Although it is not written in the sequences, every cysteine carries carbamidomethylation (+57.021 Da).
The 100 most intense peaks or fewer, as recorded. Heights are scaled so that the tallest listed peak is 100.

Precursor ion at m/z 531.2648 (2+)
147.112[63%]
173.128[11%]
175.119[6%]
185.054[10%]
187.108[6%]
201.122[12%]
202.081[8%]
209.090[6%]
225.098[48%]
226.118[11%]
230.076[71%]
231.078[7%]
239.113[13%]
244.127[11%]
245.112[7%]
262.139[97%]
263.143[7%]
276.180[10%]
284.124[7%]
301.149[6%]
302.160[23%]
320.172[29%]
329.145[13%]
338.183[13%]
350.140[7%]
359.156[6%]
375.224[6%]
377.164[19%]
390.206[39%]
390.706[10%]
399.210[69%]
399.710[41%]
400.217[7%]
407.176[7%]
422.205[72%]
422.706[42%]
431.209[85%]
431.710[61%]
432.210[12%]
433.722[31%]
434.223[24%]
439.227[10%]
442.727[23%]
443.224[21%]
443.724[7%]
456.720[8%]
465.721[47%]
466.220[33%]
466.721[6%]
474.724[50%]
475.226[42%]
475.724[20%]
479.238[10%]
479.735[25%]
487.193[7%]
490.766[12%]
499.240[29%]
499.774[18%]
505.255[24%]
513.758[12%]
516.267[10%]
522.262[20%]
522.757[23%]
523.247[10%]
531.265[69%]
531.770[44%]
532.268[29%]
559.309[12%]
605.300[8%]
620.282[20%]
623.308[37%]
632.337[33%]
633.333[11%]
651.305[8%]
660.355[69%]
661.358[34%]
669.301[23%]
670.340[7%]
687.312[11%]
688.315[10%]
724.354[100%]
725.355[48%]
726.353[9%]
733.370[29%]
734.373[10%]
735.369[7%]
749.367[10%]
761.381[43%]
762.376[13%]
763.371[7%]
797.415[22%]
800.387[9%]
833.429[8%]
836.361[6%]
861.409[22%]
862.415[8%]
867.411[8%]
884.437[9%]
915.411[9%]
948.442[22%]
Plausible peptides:
* LSHTTM(ox)IDK	90%
Modifications: oxidation on M6; Elemental formula: C44H76N12O16S; Monoisotopic mass: 1060.5223 Da; Intensity explained: 68%; Order taken from the database: none
Peak labels:
* 147.11 = y1
* 173.13 = a2
* 201.12 = b2
* 225.10 = internal-SH
* 239.11 = internal-HT
* 244.13 = y2-H2O
* 245.11 = y2-NH3
* 262.14 = y2
* 263.14 = y2 M+1
* 320.17 = b3-H2O
* 338.18 = b3
* 375.22 = y3
* 399.21 = y7-CH4SO^2
* 399.71 = y7-CH4SO^2 M+1
* 422.21 = y7-H2O^2
* 422.71 = y7-H2O^2 M+1
* 431.21 = y7^2
* 431.71 = y7^2 M+1
* 432.21 = y7^2 M+2
* 439.23 = b4
* 442.73 = y8-CH4SO^2
* 465.72 = y8-H2O^2
* 466.22 = y8-H2O^2 M+1
* 466.72 = y8-H2O^2 M+2
* 474.72 = y8^2
* 475.23 = y8^2 M+1
* 475.72 = y8^2 M+2
* 487.19 = internal-HTTM(ox)
* 522.26 = y4
* 522.76 = precursor-NH3^2
* 531.27 = precursor^2
* 531.77 = precursor^2 M+1
* 532.27 = precursor^2 M+2
* 559.31 = y5-CH4SO
* 605.30 = y5-H2O
* 623.31 = y5
* 660.36 = y6-CH4SO
* 661.36 = y6-CH4SO M+1
* 669.30 = b6-H2O
* 687.31 = b6
* 688.32 = b6 M+1
* 724.35 = y6
* 725.36 = y6 M+1
* 726.35 = y6 M+2
* 797.42 = y7-CH4SO
* 800.39 = b7
* 861.41 = y7
* 862.42 = y7 M+1
* 915.41 = b8
* 948.44 = y8

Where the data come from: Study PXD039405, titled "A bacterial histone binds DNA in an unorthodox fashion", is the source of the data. Experimental condition: organism: Bdellovibrio bacteriovorus; material: cells; extract: whole cell extract; method: Q Exactive, HCD, 120 min gradient. The proteins had been digested by trypsin. The technique used to fragment the peptides was HCD.